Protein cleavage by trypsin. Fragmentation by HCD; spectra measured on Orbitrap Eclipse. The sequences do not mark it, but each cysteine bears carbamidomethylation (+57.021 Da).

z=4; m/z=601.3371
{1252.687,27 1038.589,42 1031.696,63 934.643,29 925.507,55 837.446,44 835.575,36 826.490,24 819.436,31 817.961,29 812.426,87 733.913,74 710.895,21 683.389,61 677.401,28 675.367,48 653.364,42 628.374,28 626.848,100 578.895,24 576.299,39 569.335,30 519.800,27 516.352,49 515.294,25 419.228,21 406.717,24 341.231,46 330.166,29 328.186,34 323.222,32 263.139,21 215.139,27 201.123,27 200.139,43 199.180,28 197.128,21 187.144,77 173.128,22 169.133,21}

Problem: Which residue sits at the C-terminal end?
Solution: K, lysine.

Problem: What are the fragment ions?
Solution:
576.30,y6+
675.37,y7+ +V
812.43,y8+ +H
406.72,y8++
925.51,y9+ +L
1038.59,y10+ +L
519.80,y10++
569.34,y11++ +V
1252.69,y12+ +D
626.85,y12++
683.39,y13++ +I
733.91,y14++ +T
653.36,b6+
837.45,b8+ +PS
419.23,b8++
200.14,y2-H2O+
201.12,y2-NH3+
817.96,y16-H2O++
819.44,b8-H2O+
187.14,int(TI-CO)
197.13,int(TI-H2O)
215.14,int(TI)
328.19,int(IDV)
330.17,int(TID)

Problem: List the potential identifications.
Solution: NPLKAEPSVTIDVLLHVSEAAAK [near certain]

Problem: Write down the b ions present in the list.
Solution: b6 and b8.

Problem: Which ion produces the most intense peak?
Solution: The annotation at m/z 626.848 is y12++, which stands for the last 12 residues (DVLLHVSEAAAK), charge 2+.

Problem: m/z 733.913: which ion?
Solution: You are looking at y14++ at m/z 733.913, which corresponds to the last 14 residues (TIDVLLHVSEAAAK), charge 2+.